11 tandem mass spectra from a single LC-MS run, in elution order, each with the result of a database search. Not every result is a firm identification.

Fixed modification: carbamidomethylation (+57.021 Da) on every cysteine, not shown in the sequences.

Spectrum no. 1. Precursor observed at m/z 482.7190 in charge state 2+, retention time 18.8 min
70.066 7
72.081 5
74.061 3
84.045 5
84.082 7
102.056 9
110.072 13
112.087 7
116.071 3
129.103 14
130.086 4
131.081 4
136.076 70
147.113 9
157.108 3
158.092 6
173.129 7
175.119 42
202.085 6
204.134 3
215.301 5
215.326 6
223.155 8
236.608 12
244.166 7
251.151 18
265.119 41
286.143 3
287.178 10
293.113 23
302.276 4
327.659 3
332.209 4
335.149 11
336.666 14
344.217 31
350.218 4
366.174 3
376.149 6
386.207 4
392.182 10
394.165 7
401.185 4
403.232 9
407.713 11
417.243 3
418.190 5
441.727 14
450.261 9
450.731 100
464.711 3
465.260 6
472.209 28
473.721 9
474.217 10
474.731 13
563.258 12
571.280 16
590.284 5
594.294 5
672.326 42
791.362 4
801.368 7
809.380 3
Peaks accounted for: 136.076 imm Y, 672.326 y5, 175.119 y1, 265.119 a2, 472.209 y3, 293.113 b2, 571.280 y4, 336.666 y5 2+, 110.072 imm H, 335.149 y2, 392.182 y6-H2O 2+, 102.056 imm E, 801.368 y6, 394.165 b3, 112.087 imm R-NH3, 158.092 y1-NH3, 376.149 b3-H2O, 72.081 imm V, 84.045 imm E-H2O, 401.185 y6 2+, 286.143 y4 2+, 327.659 y5-H2O 2+, 157.108 y1-H2O, 74.061 imm T
Peptide call: YETVHCR
Reliability: near certain, 99%
Alternatives: n/a
Modified residues: only the fixed ones
Cleavages seen: 6 of 6
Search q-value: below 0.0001
Protein match: Light harvesting complex protein (LHCP32, D7FV33)
Position in protein: 84-90
Observed mass: 963.423 Da
Residues the ladder does not order: none

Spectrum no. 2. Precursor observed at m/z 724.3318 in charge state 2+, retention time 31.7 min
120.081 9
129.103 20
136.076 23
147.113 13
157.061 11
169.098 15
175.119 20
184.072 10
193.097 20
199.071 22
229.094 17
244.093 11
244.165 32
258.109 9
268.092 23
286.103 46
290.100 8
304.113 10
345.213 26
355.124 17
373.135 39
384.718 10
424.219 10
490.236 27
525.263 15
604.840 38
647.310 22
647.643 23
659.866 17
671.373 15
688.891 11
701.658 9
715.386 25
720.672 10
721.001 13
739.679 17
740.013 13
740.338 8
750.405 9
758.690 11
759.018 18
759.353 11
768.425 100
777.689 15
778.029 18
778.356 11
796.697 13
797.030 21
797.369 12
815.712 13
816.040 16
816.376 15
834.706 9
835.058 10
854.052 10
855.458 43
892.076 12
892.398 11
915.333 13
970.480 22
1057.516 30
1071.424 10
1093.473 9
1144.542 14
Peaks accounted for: 768.425 y7, 286.103 b3-H2O, 855.458 y8, 373.135 b4-H2O, 244.165 y2, 1057.516 y10, 345.213 y3, 970.480 y9, 199.071 b2-H2O, 129.103 y1-H2O, 671.373 y6, 525.263 internal-PPTQT, 1144.542 y11, 147.113 y1, 304.113 b3, 384.718 y7 2+, 424.219 internal-PPTQ, 290.100 internal-SSD
Peptide call: (+42.01)-SSSSSDSPPTQTPK
Reliability: near certain, 99%
Alternatives: n/a
Modified residues: acetylation on the N-terminus
Cleavages seen: 9 of 13
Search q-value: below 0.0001
Protein match: DUF1995 domain-containing protein (Esi_0000_0349, D8LBB0)
Position in protein: 2-15
Observed mass: 1446.649 Da
Residues the ladder does not order: S1-S3, P9-Q11

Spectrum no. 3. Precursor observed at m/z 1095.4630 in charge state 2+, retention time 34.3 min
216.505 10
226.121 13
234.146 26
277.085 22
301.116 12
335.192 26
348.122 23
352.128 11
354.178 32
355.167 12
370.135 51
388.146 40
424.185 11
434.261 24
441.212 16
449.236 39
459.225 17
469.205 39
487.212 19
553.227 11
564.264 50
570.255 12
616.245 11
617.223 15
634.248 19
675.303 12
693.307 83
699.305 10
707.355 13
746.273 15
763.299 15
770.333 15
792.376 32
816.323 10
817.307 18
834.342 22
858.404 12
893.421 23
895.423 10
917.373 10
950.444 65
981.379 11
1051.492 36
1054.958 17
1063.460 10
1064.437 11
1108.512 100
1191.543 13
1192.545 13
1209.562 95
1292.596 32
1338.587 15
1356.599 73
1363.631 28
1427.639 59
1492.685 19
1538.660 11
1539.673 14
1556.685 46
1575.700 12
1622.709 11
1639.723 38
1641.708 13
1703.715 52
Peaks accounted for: 1108.512 y11, 1209.562 y12, 693.307 y6, 1356.599 y13, 950.444 y9, 1427.639 y14, 1703.715 y16, 370.135 b4-H2O, 564.264 y5, 1556.685 y15, 388.146 b4, 449.236 y4, 469.205 b5-H2O, 1639.723 y16-CH4SO, 1051.492 y10, 1292.596 y13-CH4SO, 792.376 y7, 1363.631 y14-CH4SO, 335.192 y3, 234.146 y2, 893.421 y8, 348.122 internal-M(+15.99)EA, 277.085 internal-M(+15.99)E, 834.342 b8, 487.212 b5, 634.248 b6, 1492.685 y15-CH4SO, 817.307 b8-NH3, 459.225 a5, 1338.587 y13-H2O, 617.223 b6-NH3, 763.299 b7, 746.273 b7-NH3, 770.333 y15-NH3 2+, 1539.673 y15-NH3, 1192.545 y12-NH3, 1191.543 y12-H2O, 301.116 b3, 675.303 y6-H2O, 570.255 b6-CH4SO, 981.379 b9, 616.245 b6-H2O, 1538.660 y15-H2O, 1063.460 precursor-CH4SO 2+, 816.323 b8-H2O, 917.373 b9-CH4SO
Peptide call: ADNSVM(+15.99)EAM(+15.99)TGTGTVEDNTSK
Reliability: near certain, 99%
Alternatives: n/a
Modified residues: oxidation on M6 and oxidation on M9
Cleavages seen: 17 of 20
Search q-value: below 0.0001
Protein match: ADP ribosyltransferase domain-containing protein (Esi_0125_0013, D7FIZ4)
Position in protein: 211-231
Observed mass: 2188.911 Da
Residues the ladder does not order: A1-N3, S20-K21

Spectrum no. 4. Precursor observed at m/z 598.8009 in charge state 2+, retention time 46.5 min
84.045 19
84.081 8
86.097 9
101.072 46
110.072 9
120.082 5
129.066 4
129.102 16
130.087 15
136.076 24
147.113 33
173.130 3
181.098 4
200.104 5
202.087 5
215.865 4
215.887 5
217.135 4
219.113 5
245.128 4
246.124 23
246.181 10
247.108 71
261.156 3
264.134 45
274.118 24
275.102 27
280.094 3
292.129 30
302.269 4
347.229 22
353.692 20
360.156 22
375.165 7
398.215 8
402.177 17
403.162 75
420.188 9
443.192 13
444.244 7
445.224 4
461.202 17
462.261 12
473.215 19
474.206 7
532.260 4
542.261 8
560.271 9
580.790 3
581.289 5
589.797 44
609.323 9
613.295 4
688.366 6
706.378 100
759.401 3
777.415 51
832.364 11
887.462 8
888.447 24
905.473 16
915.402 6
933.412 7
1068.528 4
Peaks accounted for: 706.378 y6, 403.162 b3-NH3, 777.415 y7, 101.072 a1, 264.134 a2, 589.797 precursor-H2O 2+, 147.113 y1, 292.129 b2, 275.102 b2-NH3, 888.447 y8-NH3, 136.076 imm Y, 274.118 b2-H2O, 360.156 internal-PFD, 347.229 y3, 353.692 y6 2+, 84.045 imm Q-NH3, 473.215 b4-H2O, 461.202 internal-PFDT, 402.177 b3-H2O, 129.102 y1-H2O, 905.473 y8, 130.087 y1-NH3, 462.261 y4, 832.364 b7-H2O, 246.181 y2, 560.271 internal-PFDTV, 420.188 b3, 609.323 y5, 887.462 y8-H2O, 84.081 imm K-NH3, 444.244 y4-H2O, 933.412 b8-H2O, 688.366 y6-H2O, 200.104 internal-QA, 120.082 imm F, 217.135 internal-PF-CO, 1068.528 y9, 245.128 internal-PF, 759.401 y7-H2O
Peptide call: QYQAPFDTVK
Reliability: near certain, 99%
Alternatives: n/a
Modified residues: none
Cleavages seen: 9 of 9
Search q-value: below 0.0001
Protein match: NADH:ubiquinone oxidoreductase complex I (Esi_0013_0187, D8LEE1)
Position in protein: 328-337
Observed mass: 1195.587 Da
Residues the ladder does not order: none

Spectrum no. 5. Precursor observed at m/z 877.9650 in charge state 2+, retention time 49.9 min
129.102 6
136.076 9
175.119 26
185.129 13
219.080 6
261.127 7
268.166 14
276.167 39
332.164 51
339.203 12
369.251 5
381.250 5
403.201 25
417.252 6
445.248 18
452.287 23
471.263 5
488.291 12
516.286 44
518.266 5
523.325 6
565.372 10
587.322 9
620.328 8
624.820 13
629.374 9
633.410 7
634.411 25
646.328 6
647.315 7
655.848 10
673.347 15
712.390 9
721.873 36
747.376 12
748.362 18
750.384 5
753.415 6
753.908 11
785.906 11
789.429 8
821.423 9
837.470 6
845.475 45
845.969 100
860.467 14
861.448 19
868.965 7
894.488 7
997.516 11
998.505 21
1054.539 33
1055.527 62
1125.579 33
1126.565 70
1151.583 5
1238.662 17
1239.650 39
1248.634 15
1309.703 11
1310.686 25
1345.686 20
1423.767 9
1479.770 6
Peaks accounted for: 721.873 y16 2+, 175.119 y1, 1345.686 y15, 673.347 y15 2+, 1248.634 y14, 624.820 y14 2+, 185.129 b2, 785.906 y18 2+, 821.423 y19 2+, 868.965 precursor-H2O 2+, 1151.583 y13, 750.384 y17 2+
Peptide call: IAAGPPPPETGGGGLGPPGR
Reliability: very likely, 90%
Alternatives: n/a
Modified residues: none
Cleavages seen: 8 of 19
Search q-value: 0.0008
Protein match: Uncharacterized protein (Esi_0062_0006, D8LR20)
Position in protein: 126-145
Observed mass: 1753.915 Da
Residues the ladder does not order: P8-G19

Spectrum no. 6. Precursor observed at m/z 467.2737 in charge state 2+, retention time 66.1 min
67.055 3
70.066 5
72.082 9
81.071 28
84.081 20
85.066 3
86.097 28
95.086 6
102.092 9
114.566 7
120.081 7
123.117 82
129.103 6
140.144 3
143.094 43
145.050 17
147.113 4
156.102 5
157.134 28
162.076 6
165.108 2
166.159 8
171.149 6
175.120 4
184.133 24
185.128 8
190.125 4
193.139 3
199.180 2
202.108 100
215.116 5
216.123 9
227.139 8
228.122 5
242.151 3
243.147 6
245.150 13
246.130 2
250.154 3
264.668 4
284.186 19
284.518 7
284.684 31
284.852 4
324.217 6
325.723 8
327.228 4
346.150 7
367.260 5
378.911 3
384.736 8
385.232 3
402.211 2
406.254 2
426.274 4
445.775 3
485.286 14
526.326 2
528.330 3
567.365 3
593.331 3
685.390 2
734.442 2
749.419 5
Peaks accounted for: 157.134 a2, 86.097 imm L/I, 84.081 imm K-NH3, 72.082 imm V, 185.128 b2, 120.081 imm F, 129.103 y1-H2O, 749.419 y7, 147.113 y1, 593.331 y5, 242.151 b3
Peptide call: ALGVFDALK
Reliability: very likely, 90%
Alternatives: n/a
Modified residues: none
Cleavages seen: 4 of 8
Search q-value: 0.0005
Protein match: Mx2, Mx-like dynamin-related GTPase (Mx2, D8LCF6)
Position in protein: 401-409
Observed mass: 932.533 Da
Residues the ladder does not order: A1-L2, F5-L8

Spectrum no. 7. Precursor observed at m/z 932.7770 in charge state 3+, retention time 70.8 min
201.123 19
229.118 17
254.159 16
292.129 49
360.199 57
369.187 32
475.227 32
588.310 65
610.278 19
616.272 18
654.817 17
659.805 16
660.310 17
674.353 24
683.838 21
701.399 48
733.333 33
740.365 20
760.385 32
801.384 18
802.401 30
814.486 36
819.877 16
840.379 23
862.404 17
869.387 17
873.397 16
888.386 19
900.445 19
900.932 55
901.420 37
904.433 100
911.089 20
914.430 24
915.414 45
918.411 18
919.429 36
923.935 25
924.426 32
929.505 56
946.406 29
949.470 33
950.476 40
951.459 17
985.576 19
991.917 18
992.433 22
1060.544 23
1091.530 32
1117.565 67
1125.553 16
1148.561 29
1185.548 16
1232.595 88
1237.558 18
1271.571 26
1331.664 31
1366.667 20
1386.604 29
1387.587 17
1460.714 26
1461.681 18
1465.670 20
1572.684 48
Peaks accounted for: 1232.595 y11, 1117.565 y10, 588.310 y5, 360.199 y3, 929.505 y8, 701.399 y6, 814.486 y7, 733.333 b13 2+, 475.227 y4, 1331.664 y12, 1460.714 y13, 840.379 b15 2+, 1060.544 y9, 1465.670 b13, 610.278 b11-H2O 2+, 991.917 b18 2+, 616.272 b5, 1237.558 b11, 801.384 b7, 660.310 b12-H2O 2+ 13C, 659.805 b12-H2O 2+
Peptide call: YDTVHGKYDGTVEVDGMDLILDGQR
Reliability: near certain, 99%
Alternatives: n/a
Modified residues: none
Cleavages seen: 14 of 24
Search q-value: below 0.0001
Protein match: Glyceraldehyde-3-phosphate dehydrogenase (GAP, D7FSU9)
Position in protein: 90-114
Observed mass: 2795.309 Da
Residues the ladder does not order: Y1-H5, G6-K7, Y8-T11, G23-R25

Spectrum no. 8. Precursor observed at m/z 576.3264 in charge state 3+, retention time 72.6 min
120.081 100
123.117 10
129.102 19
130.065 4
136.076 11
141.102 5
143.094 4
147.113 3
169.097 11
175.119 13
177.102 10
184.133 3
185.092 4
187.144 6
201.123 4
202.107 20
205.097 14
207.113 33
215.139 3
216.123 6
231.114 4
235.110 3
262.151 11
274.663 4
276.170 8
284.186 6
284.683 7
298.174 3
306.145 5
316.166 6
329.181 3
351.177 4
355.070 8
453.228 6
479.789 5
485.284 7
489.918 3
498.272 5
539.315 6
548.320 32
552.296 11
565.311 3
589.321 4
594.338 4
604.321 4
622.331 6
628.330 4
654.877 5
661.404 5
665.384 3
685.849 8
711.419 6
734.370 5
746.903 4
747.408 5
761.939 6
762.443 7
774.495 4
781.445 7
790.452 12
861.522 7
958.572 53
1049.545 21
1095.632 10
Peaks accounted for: 120.081 imm F, 958.572 y8, 548.320 y4, 1049.545 b10-NH3, 205.097 b2, 175.119 y1, 790.452 y14 2+, 136.076 imm Y, 177.102 a2, 1095.632 y9, 861.522 y7, 781.445 y14-H2O 2+, 762.443 y13 2+ 13C, 187.144 internal-TL-CO, 761.939 y13 2+, 539.315 y9-H2O 2+, 711.419 y12 2+, 661.404 y5, 654.877 y11 2+, 479.789 y8 2+, 306.145 b3, 274.663 y4 2+, 351.177 internal-NVH, 201.123 internal-SL, 774.495 y6, 185.092 internal-PS, 298.174 internal-PSL, 329.181 internal-TLN, 215.139 internal-TL
Peptide call: FGTLNVHPSLLPLYR
Reliability: near certain, 99%
Alternatives: n/a
Modified residues: none
Cleavages seen: 11 of 14
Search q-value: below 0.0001
Protein match: Methionyl-tRNA formyltransferase, mitochondrial (FMT, D8LKZ7)
Position in protein: 210-224
Observed mass: 1725.957 Da
Residues the ladder does not order: N5-V6, P12-Y14

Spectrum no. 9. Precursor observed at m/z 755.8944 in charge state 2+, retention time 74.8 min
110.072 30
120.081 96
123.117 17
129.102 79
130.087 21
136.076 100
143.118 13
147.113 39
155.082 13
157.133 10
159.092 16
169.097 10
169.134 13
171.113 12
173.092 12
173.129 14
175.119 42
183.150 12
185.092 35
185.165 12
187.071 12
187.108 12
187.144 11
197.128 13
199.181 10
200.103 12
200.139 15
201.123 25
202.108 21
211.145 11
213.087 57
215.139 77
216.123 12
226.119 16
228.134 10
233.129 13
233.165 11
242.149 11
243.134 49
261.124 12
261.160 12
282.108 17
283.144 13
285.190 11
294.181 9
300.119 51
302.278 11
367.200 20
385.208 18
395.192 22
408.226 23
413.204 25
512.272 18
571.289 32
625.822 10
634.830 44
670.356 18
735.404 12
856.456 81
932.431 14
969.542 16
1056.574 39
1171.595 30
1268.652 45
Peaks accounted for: 136.076 imm Y, 120.081 imm F, 856.456 y8, 129.102 y1-H2O, 215.139 a2, 213.087 internal-PD, 300.119 internal-PDS, 243.134 b2, 1268.652 y12, 634.830 y12 2+, 147.113 y1, 1056.574 y10, 185.092 internal-PD-CO, 571.289 y5, 1171.595 y11, 413.204 internal-PDSI, 201.123 internal-SI, 408.226 y4, 130.087 y1-NH3, 670.356 y6, 512.272 internal-PDSIV, 282.108 internal-PDS-H2O, 969.542 y9, 173.129 internal-SI-CO, 187.108 internal-VS, 625.822 y12-H2O 2+, 169.097 internal-VS-H2O, 294.181 y2
Peptide call: IEPDSIVSVYGGFK
Reliability: near certain, 99%
Alternatives: n/a
Modified residues: none
Cleavages seen: 10 of 13
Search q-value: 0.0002
Protein match: Uncharacterized protein (Esi_0163_0035, D7FM29)
Position in protein: 482-495
Observed mass: 1509.774 Da
Residues the ladder does not order: I1-E2, V7-S8

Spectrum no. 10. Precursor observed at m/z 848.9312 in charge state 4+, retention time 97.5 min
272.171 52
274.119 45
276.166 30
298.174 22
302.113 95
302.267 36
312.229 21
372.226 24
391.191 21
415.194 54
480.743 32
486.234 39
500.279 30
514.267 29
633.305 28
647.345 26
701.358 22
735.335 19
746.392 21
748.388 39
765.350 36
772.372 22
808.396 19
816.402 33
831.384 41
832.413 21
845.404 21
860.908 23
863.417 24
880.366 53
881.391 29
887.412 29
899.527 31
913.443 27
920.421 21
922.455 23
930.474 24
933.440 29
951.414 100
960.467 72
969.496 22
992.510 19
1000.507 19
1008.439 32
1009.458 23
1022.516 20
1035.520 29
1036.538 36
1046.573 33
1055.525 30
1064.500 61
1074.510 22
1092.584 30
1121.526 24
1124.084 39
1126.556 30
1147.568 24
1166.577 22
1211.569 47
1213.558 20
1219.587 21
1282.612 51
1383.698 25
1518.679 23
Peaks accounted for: 960.467 y8, 272.171 y2, 748.388 y6, 1036.538 y18-NH3 2+, 480.743 y8 2+, 500.279 y4, 647.345 y5, 863.417 y7, 1074.510 y9, 312.229 b3, 845.404 y7-H2O, 992.510 y17-H2O 2+
Peptide call: VLVAGYSPSEADDSLIIKELMSNPDTFVEPR
Reliability: very likely, 90%
Alternatives: n/a
Modified residues: none
Cleavages seen: 8 of 30
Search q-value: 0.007
Protein match: Soluble NSF Attachment Protein (SNAP) Receptor (SNARE), Vesicle-associated membrane protein (SNR6, D8LQ56)
Position in protein: 17-47
Observed mass: 3391.696 Da
Residues the ladder does not order: V1-V3, A4-S22, V28-E29, P30-R31

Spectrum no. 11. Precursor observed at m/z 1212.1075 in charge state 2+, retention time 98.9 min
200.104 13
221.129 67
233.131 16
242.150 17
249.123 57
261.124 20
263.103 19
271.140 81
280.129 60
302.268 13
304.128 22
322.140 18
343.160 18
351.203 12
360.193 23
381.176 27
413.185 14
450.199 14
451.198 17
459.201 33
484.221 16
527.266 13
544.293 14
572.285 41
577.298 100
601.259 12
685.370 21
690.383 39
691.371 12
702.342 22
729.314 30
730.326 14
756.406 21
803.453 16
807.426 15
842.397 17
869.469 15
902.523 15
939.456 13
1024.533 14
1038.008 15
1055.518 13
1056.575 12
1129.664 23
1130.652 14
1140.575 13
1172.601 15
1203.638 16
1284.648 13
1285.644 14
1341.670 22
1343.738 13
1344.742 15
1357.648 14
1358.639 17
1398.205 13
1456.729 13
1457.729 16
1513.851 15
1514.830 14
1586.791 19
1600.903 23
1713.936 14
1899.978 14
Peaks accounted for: 577.298 y11-H2O 2+, 261.124 b2, 233.131 a2, 1457.729 b13 13C, 1024.533 y10, 1357.648 y13, 1456.729 b13
Peptide call: M(+15.99)ITYSLLEVDAFGAEAYTIATK
Reliability: toss-up, 60%
Alternatives: n/a
Observed mass: 2422.200 Da
Apparently also in the isolation window: AAQMGILALM(+15.99)VHEELNNKPYVINDLLGAGYTFN, 3+, precursor 1212.61. Ions: 271.140 b3, 280.129 y2, 381.176 y3, 459.201 b5, 572.285 b6, 601.259 y5, 685.370 b7, 756.406 b8

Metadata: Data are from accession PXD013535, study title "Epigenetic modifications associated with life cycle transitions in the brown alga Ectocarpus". Species: Ectocarpus siliculosus. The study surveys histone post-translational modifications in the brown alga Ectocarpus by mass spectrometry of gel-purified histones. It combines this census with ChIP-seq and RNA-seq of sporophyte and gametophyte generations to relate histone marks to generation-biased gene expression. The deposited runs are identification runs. Sample details: strain: Ec32; material: histones from isolated nuclei; extract: acid-extracted histones, SDS-PAGE gel band, protease digest. Proteins were digested with trypsin. Which instrument and fragmentation? Q Exactive HF-X and HCD.